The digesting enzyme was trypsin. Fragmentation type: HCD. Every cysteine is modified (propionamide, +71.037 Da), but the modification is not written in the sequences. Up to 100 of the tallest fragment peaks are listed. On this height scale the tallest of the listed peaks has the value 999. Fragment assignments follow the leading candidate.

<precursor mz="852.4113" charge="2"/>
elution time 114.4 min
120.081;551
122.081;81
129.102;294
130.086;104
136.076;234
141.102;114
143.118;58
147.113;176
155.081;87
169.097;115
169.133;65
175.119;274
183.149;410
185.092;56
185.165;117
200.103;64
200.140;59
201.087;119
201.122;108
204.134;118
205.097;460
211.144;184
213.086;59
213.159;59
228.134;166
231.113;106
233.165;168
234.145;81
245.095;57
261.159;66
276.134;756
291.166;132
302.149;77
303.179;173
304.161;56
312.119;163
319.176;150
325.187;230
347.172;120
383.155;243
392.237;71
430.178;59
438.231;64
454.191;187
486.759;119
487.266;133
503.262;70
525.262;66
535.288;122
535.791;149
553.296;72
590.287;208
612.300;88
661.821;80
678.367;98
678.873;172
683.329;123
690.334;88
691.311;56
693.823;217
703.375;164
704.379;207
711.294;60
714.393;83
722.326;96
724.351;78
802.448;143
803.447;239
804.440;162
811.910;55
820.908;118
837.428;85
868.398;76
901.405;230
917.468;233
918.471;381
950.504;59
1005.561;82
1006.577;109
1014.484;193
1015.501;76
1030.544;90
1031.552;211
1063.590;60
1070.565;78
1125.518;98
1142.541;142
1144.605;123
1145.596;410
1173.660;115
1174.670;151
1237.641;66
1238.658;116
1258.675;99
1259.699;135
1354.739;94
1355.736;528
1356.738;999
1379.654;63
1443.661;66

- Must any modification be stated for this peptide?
  Yes. Modification entry: oxidation on M5 and dioxidation on W8.

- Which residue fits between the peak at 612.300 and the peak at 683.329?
  Delta = 71.029; match: alanine (A) (residue mass 71.037).

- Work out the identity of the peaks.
  147.113 y1; 204.134 y2; 291.166 y3; 438.231 y4; 525.262 y5; 612.300 y6; 683.329 y7; 901.405 y8; 1014.484 y9; 1142.541 y10; 693.823 y12++; 1443.661 y13; 722.326 y13++; 261.159 b2; 690.334 b6; 129.102 y1-H2O; 130.086 y1-NH3; 1125.518 y10-NH3; 661.821 y12-CH4SO++; 1379.654 y13-CH4SO; 233.165 a2; 120.081 imm(F)

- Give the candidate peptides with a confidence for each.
  #1 IFGPM[Oxidation]QLW[Dioxidation]ASSFSGK (probable, 85%)

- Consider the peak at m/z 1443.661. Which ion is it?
  m/z 1443.661 = y13; the last 13 residues (GPMQLWASSFSGK), charge 1+.

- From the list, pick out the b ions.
  b2 and b6.

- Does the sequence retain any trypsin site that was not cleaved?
  Zero.